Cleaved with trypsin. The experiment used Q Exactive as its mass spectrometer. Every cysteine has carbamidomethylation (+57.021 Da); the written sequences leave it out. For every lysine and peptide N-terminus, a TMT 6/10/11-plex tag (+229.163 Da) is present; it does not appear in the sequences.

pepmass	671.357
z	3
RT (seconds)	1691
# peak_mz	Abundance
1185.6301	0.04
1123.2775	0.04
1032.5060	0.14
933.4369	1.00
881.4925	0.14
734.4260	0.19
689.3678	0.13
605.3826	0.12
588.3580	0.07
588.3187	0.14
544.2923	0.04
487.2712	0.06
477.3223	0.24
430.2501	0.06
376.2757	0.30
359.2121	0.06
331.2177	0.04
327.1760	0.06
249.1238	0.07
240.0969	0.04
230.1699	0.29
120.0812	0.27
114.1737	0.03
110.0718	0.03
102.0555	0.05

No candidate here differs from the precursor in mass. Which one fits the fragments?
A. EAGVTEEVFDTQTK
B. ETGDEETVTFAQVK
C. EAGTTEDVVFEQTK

Answer C: EAGTTEDVVFEQTK. Per candidate, the matched b and y ions number 6 for A, 2 for B and 12 for C.

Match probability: 99%
Assignments:
imm E 102.0555
imm F 120.0812
cleaved tag 230.1699
a1 331.2177
b1 359.2121
y1 376.2757
b2 430.2501
y2 477.3223
b3 487.2712
b4 588.3187
y3-NH3 588.3580
y3 605.3826
b5 689.3678
y4 734.4260
y5 881.4925
b7 933.4369
b8 1032.5060